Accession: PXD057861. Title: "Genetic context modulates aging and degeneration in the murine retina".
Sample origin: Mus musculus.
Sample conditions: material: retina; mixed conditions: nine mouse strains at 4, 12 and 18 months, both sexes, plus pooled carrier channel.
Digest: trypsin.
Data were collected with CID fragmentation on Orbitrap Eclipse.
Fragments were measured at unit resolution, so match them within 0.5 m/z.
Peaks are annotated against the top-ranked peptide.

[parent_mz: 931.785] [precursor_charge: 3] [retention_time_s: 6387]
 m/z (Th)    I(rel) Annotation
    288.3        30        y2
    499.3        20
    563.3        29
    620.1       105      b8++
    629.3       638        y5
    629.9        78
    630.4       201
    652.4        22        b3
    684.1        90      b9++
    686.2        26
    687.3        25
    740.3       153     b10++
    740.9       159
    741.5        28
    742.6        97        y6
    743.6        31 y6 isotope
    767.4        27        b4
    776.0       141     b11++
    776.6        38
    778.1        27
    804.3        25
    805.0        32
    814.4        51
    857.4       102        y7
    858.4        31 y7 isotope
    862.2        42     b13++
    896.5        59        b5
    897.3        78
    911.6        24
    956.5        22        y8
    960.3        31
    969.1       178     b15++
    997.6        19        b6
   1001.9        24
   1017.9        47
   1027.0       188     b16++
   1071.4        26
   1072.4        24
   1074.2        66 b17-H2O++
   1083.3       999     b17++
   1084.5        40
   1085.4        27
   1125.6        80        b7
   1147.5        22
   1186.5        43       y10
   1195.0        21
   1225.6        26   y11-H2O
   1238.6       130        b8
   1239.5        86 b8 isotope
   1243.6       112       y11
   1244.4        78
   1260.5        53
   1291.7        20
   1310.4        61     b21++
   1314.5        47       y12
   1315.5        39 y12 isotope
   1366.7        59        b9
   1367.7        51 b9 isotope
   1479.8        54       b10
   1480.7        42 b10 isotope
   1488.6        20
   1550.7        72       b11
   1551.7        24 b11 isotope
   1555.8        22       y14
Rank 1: (tmtpro)-SEMDETQIQLAGDDVDLPEDLR
Confidence: 0.99
Mods: a TMTpro tag on the N-terminus; Calculated mass: 2792.3347 Da; Precursor neutral mass: 2792.333 Da